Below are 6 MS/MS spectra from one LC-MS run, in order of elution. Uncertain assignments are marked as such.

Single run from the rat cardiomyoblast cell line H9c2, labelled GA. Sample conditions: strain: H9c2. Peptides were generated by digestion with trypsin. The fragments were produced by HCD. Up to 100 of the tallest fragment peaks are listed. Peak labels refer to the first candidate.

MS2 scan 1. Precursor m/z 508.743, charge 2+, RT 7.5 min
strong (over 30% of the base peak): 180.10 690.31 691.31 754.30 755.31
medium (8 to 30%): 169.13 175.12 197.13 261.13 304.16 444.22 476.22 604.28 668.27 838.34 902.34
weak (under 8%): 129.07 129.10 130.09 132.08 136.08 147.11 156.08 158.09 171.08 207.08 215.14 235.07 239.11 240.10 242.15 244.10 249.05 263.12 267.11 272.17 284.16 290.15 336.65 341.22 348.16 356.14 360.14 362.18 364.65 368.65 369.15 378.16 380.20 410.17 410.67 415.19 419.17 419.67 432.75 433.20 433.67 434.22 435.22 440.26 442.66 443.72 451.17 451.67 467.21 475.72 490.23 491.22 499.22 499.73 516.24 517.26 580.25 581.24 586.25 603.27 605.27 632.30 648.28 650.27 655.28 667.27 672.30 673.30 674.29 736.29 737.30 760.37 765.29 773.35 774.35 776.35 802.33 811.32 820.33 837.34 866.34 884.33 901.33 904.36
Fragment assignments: no ion series assigned
Top hit: unassigned
Measured neutral mass: 1015.471 Da

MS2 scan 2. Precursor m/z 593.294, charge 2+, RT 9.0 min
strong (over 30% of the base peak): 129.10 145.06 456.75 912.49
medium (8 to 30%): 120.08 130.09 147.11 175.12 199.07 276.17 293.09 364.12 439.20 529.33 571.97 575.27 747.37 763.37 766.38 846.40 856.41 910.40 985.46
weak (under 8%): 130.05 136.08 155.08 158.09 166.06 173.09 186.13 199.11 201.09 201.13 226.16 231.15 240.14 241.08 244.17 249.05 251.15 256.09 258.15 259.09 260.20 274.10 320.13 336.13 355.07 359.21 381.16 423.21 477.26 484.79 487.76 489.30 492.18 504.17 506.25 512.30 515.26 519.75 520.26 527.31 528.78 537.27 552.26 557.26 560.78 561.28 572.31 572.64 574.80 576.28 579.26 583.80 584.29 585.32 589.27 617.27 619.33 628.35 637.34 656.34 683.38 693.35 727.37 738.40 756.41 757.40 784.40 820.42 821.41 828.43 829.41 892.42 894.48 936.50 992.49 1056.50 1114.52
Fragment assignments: no ion series assigned
Top hit: none found
Measured neutral mass: 1184.573 Da

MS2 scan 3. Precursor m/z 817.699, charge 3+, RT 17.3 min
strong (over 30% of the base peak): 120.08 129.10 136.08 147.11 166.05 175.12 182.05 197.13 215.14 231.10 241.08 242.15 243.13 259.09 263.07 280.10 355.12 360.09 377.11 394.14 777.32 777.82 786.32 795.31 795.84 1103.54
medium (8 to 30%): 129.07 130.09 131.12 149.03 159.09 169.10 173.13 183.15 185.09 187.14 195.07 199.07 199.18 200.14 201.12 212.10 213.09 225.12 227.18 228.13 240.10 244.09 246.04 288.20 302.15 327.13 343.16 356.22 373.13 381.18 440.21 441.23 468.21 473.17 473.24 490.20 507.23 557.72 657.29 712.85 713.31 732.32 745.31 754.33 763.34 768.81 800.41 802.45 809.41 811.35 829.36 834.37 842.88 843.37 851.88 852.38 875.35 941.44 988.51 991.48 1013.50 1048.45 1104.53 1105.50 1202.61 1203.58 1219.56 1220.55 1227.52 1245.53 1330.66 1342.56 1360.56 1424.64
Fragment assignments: no ion series assigned
Top hit: no confident match
Measured neutral mass: 2450.075 Da

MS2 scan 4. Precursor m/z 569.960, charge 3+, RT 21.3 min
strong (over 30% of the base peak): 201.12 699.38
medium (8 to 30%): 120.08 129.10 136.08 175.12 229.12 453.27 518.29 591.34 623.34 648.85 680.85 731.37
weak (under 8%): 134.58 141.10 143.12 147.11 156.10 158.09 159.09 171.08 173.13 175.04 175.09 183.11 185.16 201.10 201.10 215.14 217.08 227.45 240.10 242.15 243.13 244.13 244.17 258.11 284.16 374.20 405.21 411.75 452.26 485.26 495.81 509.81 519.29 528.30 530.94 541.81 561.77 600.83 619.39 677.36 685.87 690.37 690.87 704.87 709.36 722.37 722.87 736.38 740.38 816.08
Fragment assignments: no ion series assigned
Top hit: none found
Measured neutral mass: 1706.858 Da

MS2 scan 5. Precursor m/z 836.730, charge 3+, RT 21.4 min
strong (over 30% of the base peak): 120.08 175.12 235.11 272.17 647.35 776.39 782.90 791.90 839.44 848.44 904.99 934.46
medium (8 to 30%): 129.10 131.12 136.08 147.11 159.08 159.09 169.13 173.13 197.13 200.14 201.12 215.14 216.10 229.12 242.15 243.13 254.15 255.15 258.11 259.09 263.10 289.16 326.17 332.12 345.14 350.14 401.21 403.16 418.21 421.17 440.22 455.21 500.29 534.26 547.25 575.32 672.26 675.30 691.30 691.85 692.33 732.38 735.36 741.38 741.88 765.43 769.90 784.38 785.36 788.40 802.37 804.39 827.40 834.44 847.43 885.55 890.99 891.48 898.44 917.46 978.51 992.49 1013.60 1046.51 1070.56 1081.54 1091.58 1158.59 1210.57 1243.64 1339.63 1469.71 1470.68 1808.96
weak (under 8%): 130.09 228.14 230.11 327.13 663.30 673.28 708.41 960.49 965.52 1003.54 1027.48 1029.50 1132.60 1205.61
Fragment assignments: no ion series assigned
Top hit: not identified
Measured neutral mass: 2507.168 Da
Part of the spectrum fits: LTAEQAHFFLHSVTLIPVEEFSAEFVEPR, 4+, precursor 836.68. Ions: 175.12 -> y1, 215.14 -> b2, 272.17 -> y2, 401.21 -> y3, 500.29 -> y4, 647.35 -> y5, 776.39 -> y6, 847.43 -> y7, 898.44 -> b8, 934.46 -> y8, 1158.59 -> b10, 1210.57 -> y10, 1808.96 -> b16

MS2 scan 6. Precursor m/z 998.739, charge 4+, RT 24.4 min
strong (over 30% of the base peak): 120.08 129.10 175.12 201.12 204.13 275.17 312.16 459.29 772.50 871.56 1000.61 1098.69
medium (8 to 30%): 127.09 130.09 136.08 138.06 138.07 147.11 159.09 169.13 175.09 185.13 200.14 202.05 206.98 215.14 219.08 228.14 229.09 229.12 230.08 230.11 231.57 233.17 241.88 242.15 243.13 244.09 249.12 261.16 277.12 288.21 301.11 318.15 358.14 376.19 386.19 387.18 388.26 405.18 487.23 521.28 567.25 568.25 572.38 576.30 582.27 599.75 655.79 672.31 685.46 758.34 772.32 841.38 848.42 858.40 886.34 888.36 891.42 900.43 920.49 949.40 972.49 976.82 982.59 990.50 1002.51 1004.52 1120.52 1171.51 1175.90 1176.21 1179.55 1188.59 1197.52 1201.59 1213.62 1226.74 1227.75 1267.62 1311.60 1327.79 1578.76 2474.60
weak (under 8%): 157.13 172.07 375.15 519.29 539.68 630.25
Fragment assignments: 147.11 -> y1, 204.13 -> y2, 275.17 -> y3, 388.26 -> y4, 459.29 -> y5, 572.38 -> y6, 685.46 -> y7, 772.50 -> y8, 871.56 -> y9, 1098.69 -> y11, 1226.74 -> y12, 1327.79 -> y13, 219.08 -> b2, 318.15 -> b3, 405.18 -> b4, 568.25 -> b5, 886.34 -> b8, 129.10 -> y1-H2O, 130.09 -> y1-NH3, 982.59 -> y10-NH3, 242.15 -> int LAG, 301.11 -> int AND, 312.16 -> int PVD, 120.08 -> imm(F), 136.08 -> imm(Y), 1227.75 -> y12 M+1
Top hit: AM[+15.9949]VSYGM[+15.9949]NPVDLFEANDLFESGNMTQVQVSLLALAGK
Match confidence: high, 98%
Modified residues: oxidation on M2 and oxidation on M7
Theoretical neutral mass: 3990.9053 Da
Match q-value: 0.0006
Measured neutral mass: 3990.927 Da